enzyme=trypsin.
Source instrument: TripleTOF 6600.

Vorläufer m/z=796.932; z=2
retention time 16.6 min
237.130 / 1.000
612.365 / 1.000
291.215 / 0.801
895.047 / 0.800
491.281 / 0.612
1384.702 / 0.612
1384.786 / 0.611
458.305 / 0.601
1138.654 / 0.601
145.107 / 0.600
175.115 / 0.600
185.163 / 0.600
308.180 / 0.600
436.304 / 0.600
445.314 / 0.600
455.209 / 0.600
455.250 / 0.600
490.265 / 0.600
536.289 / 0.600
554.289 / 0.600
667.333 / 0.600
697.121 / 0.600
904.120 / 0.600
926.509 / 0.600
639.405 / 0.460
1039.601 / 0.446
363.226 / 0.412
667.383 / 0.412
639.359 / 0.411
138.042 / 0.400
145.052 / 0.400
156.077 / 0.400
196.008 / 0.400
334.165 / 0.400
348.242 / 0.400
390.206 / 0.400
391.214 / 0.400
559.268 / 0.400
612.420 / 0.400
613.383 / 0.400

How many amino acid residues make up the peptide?
Number of residues: 13.

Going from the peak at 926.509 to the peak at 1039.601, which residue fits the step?
The separation is 113.092, consistent with leucine or isoleucine (L/I) at residue mass 113.084.

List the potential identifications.
[+144.1021]-YM[+15.9949]VIQGEPGAVIR - high

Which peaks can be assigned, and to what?
612.365: y6, 458.305: y4, 1138.654: y11, 145.107: intact tag, 175.115: y1, 308.180: b1, 455.209: b2, 455.250: y9-NH3(2+), 554.289: b3, 926.509: y9, 1039.601: y10, 667.383: b4, 639.359: a4, 391.214: y8-NH3(2+)

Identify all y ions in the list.
y1, y4, y6, y9, y10 and y11.

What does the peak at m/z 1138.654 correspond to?
The identity of the m/z 1138.654 peak is y11: the last 11 residues (VIQGEPGAVIR), charge 1+.